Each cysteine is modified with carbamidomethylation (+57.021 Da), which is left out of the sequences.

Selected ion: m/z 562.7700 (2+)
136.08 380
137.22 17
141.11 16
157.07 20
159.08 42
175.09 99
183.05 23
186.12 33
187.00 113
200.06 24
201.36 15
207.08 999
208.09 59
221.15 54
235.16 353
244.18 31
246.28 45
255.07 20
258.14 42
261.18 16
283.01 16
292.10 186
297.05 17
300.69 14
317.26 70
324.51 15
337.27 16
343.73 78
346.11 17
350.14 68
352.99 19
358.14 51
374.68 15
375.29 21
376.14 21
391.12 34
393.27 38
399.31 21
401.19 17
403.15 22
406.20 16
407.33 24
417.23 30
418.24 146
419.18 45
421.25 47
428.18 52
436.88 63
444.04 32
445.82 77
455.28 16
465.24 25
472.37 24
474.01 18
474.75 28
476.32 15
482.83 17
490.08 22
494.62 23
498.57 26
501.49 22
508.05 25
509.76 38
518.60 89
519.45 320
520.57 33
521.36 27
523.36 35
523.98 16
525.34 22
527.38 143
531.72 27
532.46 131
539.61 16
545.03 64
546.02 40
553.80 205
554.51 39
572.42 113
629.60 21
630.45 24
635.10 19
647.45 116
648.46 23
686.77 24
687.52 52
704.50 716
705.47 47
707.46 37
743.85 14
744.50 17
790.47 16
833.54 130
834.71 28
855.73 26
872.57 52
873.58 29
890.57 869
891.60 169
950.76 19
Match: AYGEGQTTAAR (99%)
PTMs: none
Elemental formula: C46H73N15O18
Precursor error: -0.3 ppm
Share of listed intensity explained: 70%
Bonds covered: 10 of 10
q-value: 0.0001
Precursor neutral mass: 1123.525 Da
Residues whose order the peaks leave open: none
Explained peaks:
- 136.08: imm Y
- 175.09: y1
- 207.08: a2
- 235.16: b2
- 246.28: y2
- 292.10: b3
- 317.26: y3
- 393.27: a4
- 403.15: b4-H2O
- 418.24: y4
- 419.18: y4 isotope
- 421.25: b4
- 518.60: y10-H2O++
- 519.45: y5
- 520.57: y5 isotope
- 527.38: y10++
- 553.80: p-H2O++
- 630.45: y6-NH3
- 647.45: y6
- 648.46: y6 isotope
- 704.50: y7
- 705.47: y7 isotope
- 707.46: b7
- 833.54: y8
- 834.71: y8 isotope
- 872.57: y9-H2O
- 890.57: y9
- 891.60: y9 isotope

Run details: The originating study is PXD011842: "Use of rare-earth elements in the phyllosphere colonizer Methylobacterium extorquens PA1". This sample is of Methylorubrum extorquens PA1 origin. The sample: strain: PA1; material: bacterial cells. Peptides were generated by digestion with trypsin. Measured on Orbitrap Fusion (HCD). Expect fragment mass errors of up to 0.5 m/z.